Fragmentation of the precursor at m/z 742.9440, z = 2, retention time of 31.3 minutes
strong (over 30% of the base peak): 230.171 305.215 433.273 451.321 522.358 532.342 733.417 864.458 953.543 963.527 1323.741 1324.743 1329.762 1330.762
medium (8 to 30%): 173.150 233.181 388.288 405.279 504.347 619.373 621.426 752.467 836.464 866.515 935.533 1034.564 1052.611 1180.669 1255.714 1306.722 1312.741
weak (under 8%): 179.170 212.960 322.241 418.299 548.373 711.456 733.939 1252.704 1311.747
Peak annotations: y1 = 451.321 | y2 = 522.358 | y3 = 621.426 | y4 = 752.467 | y5 = 866.515 | y6 = 953.543 | y7 = 1052.611 | b1 = 433.273 | b2 = 532.342 | b3 = 619.373 | b4 = 733.417 | b5 = 864.458 | b6 = 963.527 | b7 = 1034.564 | y6-H2O = 935.533 | a1 = 405.279 | a2 = 504.347 | a5 = 836.464 | prec-H2O++ = 733.939 | cleaved tag = 305.215
Proposed peptide: (tmtpro)-QVSNMVAK(tmtpro)
ID confidence: 99%
Mods: a TMTpro tag on the N-terminus and a TMTpro tag on K8
Calculated mass: 1483.8678 Da
Mass error: +3.8 ppm
Bond coverage: 7 of 7
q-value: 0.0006
Protein match: DNA-dependent protein kinase catalytic subunit (PRKDC, P78527)
Residues: 322-329

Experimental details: Species sampled: Homo sapiens. Sample conditions: material: cells; health: childhood B cell precursor acute lymphoblastic leukemia; extract: soluble protein after heat treatment; fraction: 57. Proteolysis: trypsin. The mass spectrometer used was Q Exactive HF, with HCD as the fragmentation method.